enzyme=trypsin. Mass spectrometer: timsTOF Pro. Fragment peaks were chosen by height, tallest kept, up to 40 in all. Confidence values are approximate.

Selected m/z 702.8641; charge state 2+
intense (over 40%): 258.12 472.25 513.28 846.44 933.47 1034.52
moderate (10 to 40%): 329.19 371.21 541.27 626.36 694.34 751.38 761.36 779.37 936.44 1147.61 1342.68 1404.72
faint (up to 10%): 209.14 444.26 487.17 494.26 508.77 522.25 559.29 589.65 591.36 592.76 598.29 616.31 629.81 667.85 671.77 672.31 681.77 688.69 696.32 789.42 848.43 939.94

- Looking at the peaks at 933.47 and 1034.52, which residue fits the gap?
  The match is threonine (T): gap 101.05, residue mass 101.05.

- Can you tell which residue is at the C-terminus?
  Residue: arginine (R).

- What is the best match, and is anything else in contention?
  AWITSGYIPSPGR (prob. 99%)

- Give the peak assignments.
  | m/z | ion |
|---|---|
| 329.19 | y_3 |
| 513.28 | y_5 |
| 626.36 | y_6 |
| 789.42 | y_7 |
| 846.44 | y_8 |
| 933.47 | y_9 |
| 1034.52 | y_10 |
| 1147.61 | y_11 |
| 258.12 | b_2 |
| 371.21 | b_3 |
| 472.25 | b_4 |
| 559.29 | b_5 |
| 616.31 | b_6 |
| 779.37 | b_7 |
| 541.27 | b_5-H2O |
| 598.29 | b_6-H2O |
| 761.36 | b_7-H2O |
| 444.26 | a_4 |
| 751.38 | a_7 |
| 1404.72 | precursor |

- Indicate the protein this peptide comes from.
  ABC transporter permease (Amuc_1992, B2UP32), residues 5 to 17.